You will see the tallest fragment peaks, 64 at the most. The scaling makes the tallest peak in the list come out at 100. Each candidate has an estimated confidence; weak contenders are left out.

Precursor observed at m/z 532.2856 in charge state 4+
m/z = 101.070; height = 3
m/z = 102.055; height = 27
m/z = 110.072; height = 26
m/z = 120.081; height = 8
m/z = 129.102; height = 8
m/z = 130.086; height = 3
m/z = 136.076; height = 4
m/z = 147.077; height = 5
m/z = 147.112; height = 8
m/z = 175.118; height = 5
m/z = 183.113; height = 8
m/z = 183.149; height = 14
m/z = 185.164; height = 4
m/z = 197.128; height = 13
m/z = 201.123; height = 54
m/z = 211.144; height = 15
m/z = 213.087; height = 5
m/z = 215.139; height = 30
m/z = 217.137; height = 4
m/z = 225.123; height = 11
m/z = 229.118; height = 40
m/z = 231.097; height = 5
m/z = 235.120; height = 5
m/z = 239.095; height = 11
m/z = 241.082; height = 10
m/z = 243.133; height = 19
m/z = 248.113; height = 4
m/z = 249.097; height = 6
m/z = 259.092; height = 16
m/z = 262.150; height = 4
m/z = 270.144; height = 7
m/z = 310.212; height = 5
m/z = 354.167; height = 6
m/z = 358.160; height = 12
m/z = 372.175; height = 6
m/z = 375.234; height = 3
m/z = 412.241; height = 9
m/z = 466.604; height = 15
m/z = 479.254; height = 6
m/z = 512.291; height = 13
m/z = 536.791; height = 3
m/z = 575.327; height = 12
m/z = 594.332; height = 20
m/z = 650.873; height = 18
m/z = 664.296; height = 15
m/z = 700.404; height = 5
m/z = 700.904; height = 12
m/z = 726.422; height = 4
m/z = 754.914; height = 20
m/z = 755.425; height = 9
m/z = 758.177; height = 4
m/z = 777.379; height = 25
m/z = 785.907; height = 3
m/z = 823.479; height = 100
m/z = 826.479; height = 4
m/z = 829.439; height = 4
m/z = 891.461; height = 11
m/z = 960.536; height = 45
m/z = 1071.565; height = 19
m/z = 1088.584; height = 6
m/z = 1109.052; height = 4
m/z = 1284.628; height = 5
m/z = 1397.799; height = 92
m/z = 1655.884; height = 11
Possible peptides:
1. VEELEEPLVQHPTLHISR | firm
PTMs: none; Calculated mass: 2125.1168 Da; Precursor mass error: -1.6 ppm; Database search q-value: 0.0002; Source protein: Uncharacterized protein (CG2164, Q8IMJ2); Position in protein: 656-673
Annotated peaks: Imm-Q = 101.070 | Imm-E = 102.055 | Imm-H = 110.072 | y_1 = 175.118 | internal-PL-CO = 183.149 | internal-TL-H2O = 197.128 | a_2 = 201.123 | internal-PL = 211.144 | internal-TL = 215.139 | internal-EL-H2O = 225.123 | b_2 = 229.118 | internal-EE-CO = 231.097 | internal-HP = 235.120 | internal-EE-H2O = 241.082 | internal-EL = 243.133 | internal-EE = 259.092 | y_2 = 262.150 | internal-PLV = 310.212 | internal-EEL-H2O = 354.167 | b_3 = 358.160 | internal-EEL = 372.175 | y_3 = 375.234 | y_7 2+ = 412.241 | y_12 3+ = 466.604 | y_4 = 512.291 | internal-PLVQH = 575.327 | y_10 2+ = 594.332 | y_11 2+ = 650.873 | y_6 = 726.422 | y_13-H2O 2+ = 754.914 | y_7 = 823.479 | y_8 = 960.536 | y_9-NH3 = 1071.565 | y_9 = 1088.584 | y_12 = 1397.799 | y_14 = 1655.884

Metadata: Derived from Drosophila melanogaster. Proteins were subjected to digestion with trypsin. Spectra were acquired on Q Exactive.